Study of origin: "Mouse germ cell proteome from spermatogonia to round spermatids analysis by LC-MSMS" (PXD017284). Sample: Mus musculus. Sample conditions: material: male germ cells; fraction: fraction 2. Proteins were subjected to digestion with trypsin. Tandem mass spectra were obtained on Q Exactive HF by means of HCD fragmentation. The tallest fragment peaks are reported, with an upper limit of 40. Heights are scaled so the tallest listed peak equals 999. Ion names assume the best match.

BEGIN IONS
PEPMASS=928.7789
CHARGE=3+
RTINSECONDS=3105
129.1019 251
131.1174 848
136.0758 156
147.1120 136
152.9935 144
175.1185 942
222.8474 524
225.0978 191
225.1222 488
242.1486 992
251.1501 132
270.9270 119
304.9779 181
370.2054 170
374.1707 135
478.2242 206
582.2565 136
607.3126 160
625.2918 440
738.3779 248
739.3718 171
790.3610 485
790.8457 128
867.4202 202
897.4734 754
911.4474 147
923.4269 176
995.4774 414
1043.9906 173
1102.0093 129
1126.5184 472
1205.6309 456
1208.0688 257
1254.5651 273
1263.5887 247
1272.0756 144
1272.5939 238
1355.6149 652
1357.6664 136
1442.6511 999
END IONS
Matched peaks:
175.1185 y1 +R
478.2242 y4 +SSE
625.2918 y5 +F
738.3779 y6 +L
867.4202 y7 +E
995.4774 y8 +Q
1126.5184 y9 +M
1254.5651 y10 +Q
1355.6149 y11 +T
1442.6511 y12 +S
790.3610 y13++ +H
1043.9906 y17++
1208.0688 y20++ +NVD
242.1486 b2 +LQ
370.2054 b3 +Q
1205.6309 b10
374.1707 y3-NH3
1263.5887 y21-NH3++
225.1222 b2-NH3
225.0978 internal HS
Assignment: LQQNVDKLEHHSTQMQELFSSER (99%)
PTMs: none | Elemental formula: C117H186N36O41S | Intensity explained: 64% | Bond coverage: 14 of 22 | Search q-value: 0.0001 | From protein: Kinesin-like protein KIF15 (Kif15, Q6P9L6) | Protein positions: 743-765 | Taxon: Mus musculus | Order not shown by the fragments: L1-Q2, N4-D6, K7-H10, S20-E22